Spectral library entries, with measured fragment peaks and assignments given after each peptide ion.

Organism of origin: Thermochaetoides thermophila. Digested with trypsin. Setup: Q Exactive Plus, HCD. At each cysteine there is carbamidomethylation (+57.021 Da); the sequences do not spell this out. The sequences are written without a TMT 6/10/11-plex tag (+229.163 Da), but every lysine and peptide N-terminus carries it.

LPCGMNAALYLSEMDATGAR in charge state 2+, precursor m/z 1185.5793
<peaks>
131.730 ... 5
131.785 ... 6
158.092 ... 3 y(1)-17
173.462 ... 11
173.472 ... 12
175.118 ... 12 y(1)
175.156 ... 3
176.159 ... 7
188.159 ... 6
229.166 ... 4
230.095 ... 4 int. PC-28
230.169 ... 100 intact tag
248.180 ... 5
258.089 ... 7 int. PC
286.150 ... 3 y(3)-17
303.177 ... 5 y(3)
314.255 ... 3
315.111 ... 9 int. PCG
315.258 ... 57 a(1)
343.253 ... 91 b(1)
387.197 ... 4 y(4)-17
404.224 ... 5 y(4)
418.156 ... 3
440.305 ... 3 b(2)
446.151 ... 4 int. PCGM
475.261 ... 63 y(5)
487.240 ... 6
522.761 ... 5
543.166 ... 4
560.193 ... 7 int. PCGMN
572.340 ... 4 a(3)
579.301 ... 4
590.288 ... 5 y(6)
600.336 ... 5 b(3)
614.206 ... 6
631.231 ... 7 int. PCGMNA
657.359 ... 4 b(4)
684.378 ... 4
685.239 ... 5
702.268 ... 5
721.328 ... 12 y(7)
760.400 ... 6 a(5)
788.398 ... 8 b(5)
815.353 ... 4
850.372 ... 6 y(8)
902.441 ... 10 b(6)
937.402 ... 21 y(9)
945.481 ... 3 a(7)
973.477 ... 8 b(7)
978.411 ... 3
1014.451 ... 11 y(19)(2+)
1044.515 ... 18 b(8)
1050.485 ... 19 y(10)
1157.600 ... 15 b(9)
1163.559 ... 3
1176.566 ... 6 precursor-18(2+)
1177.065 ... 16 precursor-17(2+)
1213.548 ... 25 y(11)
1320.662 ... 11 b(10)
1326.633 ... 20 y(12)
1397.671 ... 17 y(13)
1433.747 ... 4 b(11)
1468.704 ... 11 y(14)
1582.748 ... 8 y(15)
</peaks>
Conf.: 0.99

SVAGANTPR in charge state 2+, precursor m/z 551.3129
<peaks>
110.071 ... 10
140.081 ... 6
149.528 ... 8
149.534 ... 7
149.540 ... 12
149.547 ... 22
149.553 ... 41
149.560 ... 38
149.566 ... 25
149.573 ... 13
149.579 ... 9
149.585 ... 7
149.591 ... 6
158.092 ... 6 y(1)-17
173.149 ... 7
173.470 ... 24
175.118 ... 20 y(1)
230.169 ... 48 intact tag
239.094 ... 11
248.180 ... 25
255.144 ... 45 y(2)-17
272.170 ... 16 y(2)
317.201 ... 21 b(1)
356.192 ... 7 y(3)-17
376.275 ... 6
386.213 ... 39
388.274 ... 6 a(2)
415.730 ... 5
416.270 ... 10 b(2)
445.265 ... 7
473.329 ... 8
480.775 ... 6
487.307 ... 10 b(3)
498.257 ... 7
529.300 ... 79
530.613 ... 55
530.813 ... 7
530.947 ... 11
533.797 ... 7
542.307 ... 29 precursor-18(2+)
544.328 ... 13 b(4)
587.372 ... 5 a(5)
600.345 ... 7
602.310 ... 5
602.813 ... 64
615.319 ... 8 y(6)
615.369 ... 24 b(5)
634.813 ... 7
649.369 ... 6
650.104 ... 6
686.358 ... 22 y(7)
716.855 ... 10
729.407 ... 36 b(6)
785.424 ... 18 y(8)
802.459 ... 10 a(7)
812.448 ... 7 b(7)-18
830.455 ... 38 b(7)
872.456 ... 34
903.478 ... 10
928.489 ... 6
943.490 ... 15
944.491 ... 57
946.503 ... 92
947.503 ... 100
</peaks>
Conf.: 0.99

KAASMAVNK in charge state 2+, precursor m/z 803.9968
<peaks>
138.054 ... 7
161.096 ... 3
173.149 ... 4
173.466 ... 34
175.118 ... 6
176.159 ... 4
201.122 ... 3
230.169 ... 54 intact tag
248.180 ... 15
358.227 ... 4
376.275 ... 19 y(1)
392.222 ... 11
397.531 ... 4
473.291 ... 7 y(2)-17
490.318 ... 20 y(2)
550.255 ... 4
554.275 ... 13
559.437 ... 4 a(1)
587.427 ... 27 b(1)
589.383 ... 13 y(3)
590.240 ... 3
658.462 ... 12 b(2)
660.423 ... 12 y(4)
701.499 ... 3 a(3)
713.420 ... 3
716.425 ... 4
719.391 ... 5
725.435 ... 11
729.500 ... 11 b(3)
747.382 ... 8
772.416 ... 3
776.407 ... 9
781.494 ... 5
786.395 ... 4
791.459 ... 7 y(5)
792.930 ... 4
794.992 ... 17 precursor-18(2+)
795.498 ... 22 precursor-18(2+) M+1
795.985 ... 11
816.528 ... 7 b(4)
878.494 ... 12 y(6)
887.427 ... 3
903.917 ... 10
904.423 ... 16
909.424 ... 4
934.169 ... 3
947.571 ... 11 b(5)
949.531 ... 12 y(7)
961.014 ... 3
968.643 ... 4
1018.609 ... 15 b(6)
1019.979 ... 3
1020.570 ... 24 y(8)
1063.017 ... 4
1117.673 ... 18 b(7)
1164.553 ... 3
1231.719 ... 15 b(8)
1233.704 ... 4
1249.739 ... 17
1377.831 ... 15
1431.839 ... 7
1447.859 ... 4
1448.861 ... 38
1449.862 ... 100
</peaks>
Conf.: 0.99

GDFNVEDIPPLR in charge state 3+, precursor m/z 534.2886
<peaks>
102.055 ... 7 immonium E
120.080 ... 29 immonium F
149.546 ... 6
149.552 ... 8
149.559 ... 13
149.565 ... 6
149.572 ... 3
159.091 ... 8
173.469 ... 7
175.118 ... 11 y(1)
201.123 ... 6
227.066 ... 3 int. ED-18
230.170 ... 14 intact tag
241.657 ... 16 y(4)(2+)
245.076 ... 4 int. ED
248.179 ... 4
261.149 ... 3
334.209 ... 4
344.143 ... 4 int. VED
359.191 ... 7
368.228 ... 5 y(3)-17
376.274 ... 24
385.254 ... 15 y(3)
401.270 ... 5
402.217 ... 23 b(2)
422.274 ... 4
433.296 ... 24
463.307 ... 12
464.301 ... 5
465.280 ... 12 y(4)-17
482.307 ... 88 y(4)
489.359 ... 6
521.291 ... 4 a(3)
530.348 ... 5
531.312 ... 7
542.289 ... 8
546.380 ... 4
548.338 ... 16
549.285 ... 28 b(3)
580.365 ... 9
595.391 ... 31 y(5)
610.374 ... 9
635.332 ... 10 a(4)
662.326 ... 6
663.328 ... 100 b(4)
667.413 ... 4
677.379 ... 3
678.382 ... 6
694.409 ... 4
695.406 ... 22
699.859 ... 7
710.417 ... 32 y(6)
734.402 ... 10 a(5)
736.922 ... 4
762.397 ... 19 b(5)
788.398 ... 3
791.422 ... 9
794.475 ... 5
808.451 ... 14
821.448 ... 7 y(7)-18
839.460 ... 24 y(7)
891.439 ... 4 b(6)
989.442 ... 8 b(7)-17
1006.466 ... 44 b(7)
</peaks>
Conf.: 0.99

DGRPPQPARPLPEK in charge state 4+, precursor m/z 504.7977
<peaks>
110.071 ... 22
167.092 ... 8
173.467 ... 13
175.118 ... 8
230.170 ... 33 intact tag
248.180 ... 29
279.663 ... 14 b(3)(2+)
301.242 ... 6
301.688 ... 11 y(3)(2+)
308.171 ... 7
319.675 ... 11 b(4)-17(2+)
329.238 ... 18
345.196 ... 13 b(1)
346.264 ... 9
346.664 ... 6
376.275 ... 23 y(1)
402.230 ... 8 b(9)(3+)
418.994 ... 9
428.903 ... 5
440.744 ... 20 b(6)(2+)
457.295 ... 22
462.942 ... 9
474.323 ... 7
477.321 ... 6
486.959 ... 8 y(11)(3+)
498.242 ... 12
534.344 ... 9
541.292 ... 30 b(3)-17
543.290 ... 18
547.973 ... 5
549.765 ... 9
553.642 ... 31
557.998 ... 26 y(13)(3+)
564.272 ... 8
568.852 ... 43 y(8)(2+)
581.828 ... 6
582.330 ... 7
585.354 ... 15
594.326 ... 41 b(9)-17(2+)
596.342 ... 10
602.370 ... 55 y(3)
615.346 ... 8
615.680 ... 12
620.018 ... 8
620.354 ... 33
620.688 ... 59
621.022 ... 75
621.356 ... 100
624.367 ... 7 y(9)-17(2+)
631.023 ... 7
650.298 ... 10
663.890 ... 7
668.296 ... 18
676.358 ... 6
677.399 ... 22
681.408 ... 10 y(10)(2+)
685.352 ... 6
685.869 ... 6
692.320 ... 10
699.396 ... 13 b(11)-17(2+)
714.398 ... 9
729.934 ... 24 y(11)(2+)
812.508 ... 8 y(5)
821.371 ... 6
</peaks>
Conf.: 0.99